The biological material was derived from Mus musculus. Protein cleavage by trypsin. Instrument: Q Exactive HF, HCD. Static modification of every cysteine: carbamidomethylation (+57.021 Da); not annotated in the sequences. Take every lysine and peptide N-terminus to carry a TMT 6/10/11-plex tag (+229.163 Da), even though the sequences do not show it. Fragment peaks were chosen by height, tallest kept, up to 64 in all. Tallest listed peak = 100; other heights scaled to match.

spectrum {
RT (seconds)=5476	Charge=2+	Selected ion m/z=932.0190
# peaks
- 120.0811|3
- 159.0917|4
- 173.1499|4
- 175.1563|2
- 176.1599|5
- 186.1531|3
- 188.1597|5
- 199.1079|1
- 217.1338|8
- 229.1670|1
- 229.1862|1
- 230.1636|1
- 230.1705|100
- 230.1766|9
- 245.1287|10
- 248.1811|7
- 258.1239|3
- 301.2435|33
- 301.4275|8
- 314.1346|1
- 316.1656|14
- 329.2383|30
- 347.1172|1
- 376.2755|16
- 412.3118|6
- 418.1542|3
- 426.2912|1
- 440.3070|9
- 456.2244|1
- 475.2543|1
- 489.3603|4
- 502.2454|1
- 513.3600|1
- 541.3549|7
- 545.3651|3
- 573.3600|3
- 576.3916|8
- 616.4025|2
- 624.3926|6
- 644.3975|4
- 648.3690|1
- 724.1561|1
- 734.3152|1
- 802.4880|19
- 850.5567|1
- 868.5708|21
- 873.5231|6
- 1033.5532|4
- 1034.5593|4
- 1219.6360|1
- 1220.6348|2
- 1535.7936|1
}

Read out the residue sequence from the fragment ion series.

Precursor neutral mass is 1862.023 Da (m/z 932.0190, charge state 2+).

y ions in order from the C-terminus, measured from water plus a proton (19.018):
y1 376.2755: +357.2577 = K(+229.16)
y2 489.3603: +113.0848 = L/I
y3 576.3916: +87.0313 = S
y5 802.4880: +226.0964 = a gap consistent with E + P
y6 873.5231: +71.0351 = A
y7 1033.5532: +160.0301 = C(+57.02)
y8 1219.6360: +186.0828 = W
The whole peptide (MH+) lies 643.39 above the last y ion, matching an unread stretch

b series | from N-terminus | start H+ (1.007):
b1 329.2383: +328.2310 = V with the terminal +229.16
b2 426.2912: +97.0529 = P
b3 573.3600: +147.0688 = F
b4 644.3975: +71.0375 = A

Combined: VPFAWCA[226.0964 Da]SLK. These steps give only the mass of each gap. L stands for leucine or isoleucine, which have the same mass.

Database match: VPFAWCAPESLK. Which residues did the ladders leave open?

- PE: calculated 226.095, observed 226.0964
Peptide mass: 1862.017 Da (calculated).

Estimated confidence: 99%
Peak annotations: 230.1705 tag ion; 301.2435 a1; 329.2383 b1; 802.4880 y5; 376.2755 y1; 316.1656 int(PFA); 576.3916 y3; 873.5231 y6; 489.3603 y2; 1034.5593 y7 iso1; 1033.5532 y7; 644.3975 b4; 159.0917 imm W; 573.3600 b3; 120.0811 imm F; 545.3651 a3; 418.1542 int(AWC); 616.4025 a4; 314.1346 int(PES); 502.2454 int(PFAW); 1219.6360 y8; 426.2912 b2